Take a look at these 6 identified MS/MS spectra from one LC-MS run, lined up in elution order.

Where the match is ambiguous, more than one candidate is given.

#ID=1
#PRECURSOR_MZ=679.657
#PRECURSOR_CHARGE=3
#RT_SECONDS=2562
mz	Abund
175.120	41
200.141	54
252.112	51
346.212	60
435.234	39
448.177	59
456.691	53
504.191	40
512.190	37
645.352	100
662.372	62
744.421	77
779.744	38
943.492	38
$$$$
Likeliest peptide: NHGHSTNM(ox)QAAQVAVEAGAK (0.90)
Fragment annotation: 200.141 y2-18; 252.112 b2; 346.212 y4; 448.177 b8^2+; 645.352 y7; 744.421 y8

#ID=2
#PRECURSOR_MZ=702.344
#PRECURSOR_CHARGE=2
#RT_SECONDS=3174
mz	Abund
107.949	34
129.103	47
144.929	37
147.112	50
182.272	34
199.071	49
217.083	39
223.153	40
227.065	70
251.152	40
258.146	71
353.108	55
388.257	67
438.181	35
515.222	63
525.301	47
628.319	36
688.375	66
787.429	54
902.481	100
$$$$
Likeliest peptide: EDGSLDVYHIQK (0.90)
Fragment annotation: 129.103 y1-18; 147.112 y1; 217.083 a2; 227.065 b2-18; 251.152 int(HI); 258.146 y2-17; 388.257 y3; 515.222 int(DVYH); 688.375 y5; 902.481 y7

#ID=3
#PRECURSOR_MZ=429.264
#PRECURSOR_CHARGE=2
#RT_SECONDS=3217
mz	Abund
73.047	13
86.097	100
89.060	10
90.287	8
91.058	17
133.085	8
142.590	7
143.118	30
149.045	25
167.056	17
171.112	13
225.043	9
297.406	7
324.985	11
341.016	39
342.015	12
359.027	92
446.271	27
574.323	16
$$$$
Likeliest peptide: GLIQTIGR (0.90)
Fragment annotation: 86.097 Imm-L/I; 143.118 a2; 171.112 b2; 446.271 y4; 574.323 y5

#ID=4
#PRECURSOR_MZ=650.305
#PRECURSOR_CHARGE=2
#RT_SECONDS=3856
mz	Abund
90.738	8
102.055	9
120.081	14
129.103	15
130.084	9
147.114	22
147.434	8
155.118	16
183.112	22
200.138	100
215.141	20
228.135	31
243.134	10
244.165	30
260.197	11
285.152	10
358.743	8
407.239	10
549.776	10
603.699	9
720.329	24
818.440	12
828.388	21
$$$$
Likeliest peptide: NLGFDMTNYPK (0.90)
Fragment annotation: 120.081 Imm-F; 129.103 y1-18; 130.084 y1-17; 147.114 y1; 200.138 a2; 228.135 b2; 244.165 y2; 285.152 b3

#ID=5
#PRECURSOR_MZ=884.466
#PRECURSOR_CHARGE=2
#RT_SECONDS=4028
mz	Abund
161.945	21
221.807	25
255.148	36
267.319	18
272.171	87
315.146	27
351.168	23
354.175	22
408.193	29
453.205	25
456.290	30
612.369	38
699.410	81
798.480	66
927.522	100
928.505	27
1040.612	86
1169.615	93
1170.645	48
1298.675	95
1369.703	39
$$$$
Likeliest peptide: LGNNAEELEVSGVAIPR (0.90)
Fragment annotation: 255.148 y2-17; 272.171 y2; 453.205 b5-17; 456.290 y4; 699.410 y7; 798.480 y8; 927.522 y9; 1040.612 y10; 1298.675 y12

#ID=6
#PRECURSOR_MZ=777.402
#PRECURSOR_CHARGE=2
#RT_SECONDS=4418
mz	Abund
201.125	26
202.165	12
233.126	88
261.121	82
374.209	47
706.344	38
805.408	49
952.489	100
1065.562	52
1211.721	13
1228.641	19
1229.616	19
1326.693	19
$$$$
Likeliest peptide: DIPYLFVTNNTTR (0.90)
Fragment annotation: 201.125 a2; 233.126 int(PY-28); 261.121 int(PY); 374.209 int(IPY); 706.344 y6; 805.408 y7; 952.489 y8; 1065.562 y9; 1228.641 y10

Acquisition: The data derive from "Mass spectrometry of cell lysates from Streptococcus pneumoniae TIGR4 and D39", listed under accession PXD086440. Organisms in this study: Streptococcus pneumoniae TIGR4 and Streptococcus pneumoniae D39. Recorded for this sample: strain: D39; genotype: wild type; material: cell lysate; extract: size-exclusion fractions 4-5, >10 kDa, SDS-PAGE band. Protease for the digest: trypsin. Instrument | Q Exactive HF.